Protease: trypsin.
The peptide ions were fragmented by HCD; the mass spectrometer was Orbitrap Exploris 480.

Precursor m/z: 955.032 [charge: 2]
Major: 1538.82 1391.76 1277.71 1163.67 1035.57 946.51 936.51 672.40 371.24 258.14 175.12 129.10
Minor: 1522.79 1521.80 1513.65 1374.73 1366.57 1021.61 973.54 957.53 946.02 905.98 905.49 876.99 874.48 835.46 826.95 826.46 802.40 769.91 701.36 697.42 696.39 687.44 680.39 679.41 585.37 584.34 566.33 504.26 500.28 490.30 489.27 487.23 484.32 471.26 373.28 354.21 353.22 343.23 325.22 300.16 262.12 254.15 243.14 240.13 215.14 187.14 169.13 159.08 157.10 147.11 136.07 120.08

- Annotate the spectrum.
  y1 at 175.12, y3 at 371.24, y4 at 484.32, y5 at 585.37, y6 at 672.40, y7 at 835.46, y8 at 936.51, y9 at 1035.57, y10 at 1163.67, y11 at 1277.71, y12 at 1391.76, y12++ at 696.39, y14++ at 826.46, y15++ at 876.99, y16++ at 905.49, b2 at 157.10, b3 at 258.14, b8 at 874.48, b9 at 973.54, b14 at 1538.82, b14++ at 769.91, y3-NH3 at 354.21, y12-NH3 at 1374.73, b3-H2O at 240.13, b4-H2O at 353.22, b5-H2O at 500.28, b14-NH3 at 1521.80, a2 at 129.10, parent-H2O++ at 946.02, parent-NH3++ at 946.51, internal GT at 159.08, internal TI-CO at 187.14, internal TI at 215.14, internal NK at 243.14, internal FN at 262.12, internal FNNK at 504.26, imm(F) at 120.08, imm(Y) at 136.07, b14-NH3 iso1 at 1522.79

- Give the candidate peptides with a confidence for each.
  VGTIFNNKVTYSTLPVR - high, 99%

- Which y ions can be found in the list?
  y1, y3, y4, y5, y6, y7, y8, y9, y10, y11, y12, y14, y15 and y16.

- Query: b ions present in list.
  b2, b3, b8, b9 and b14.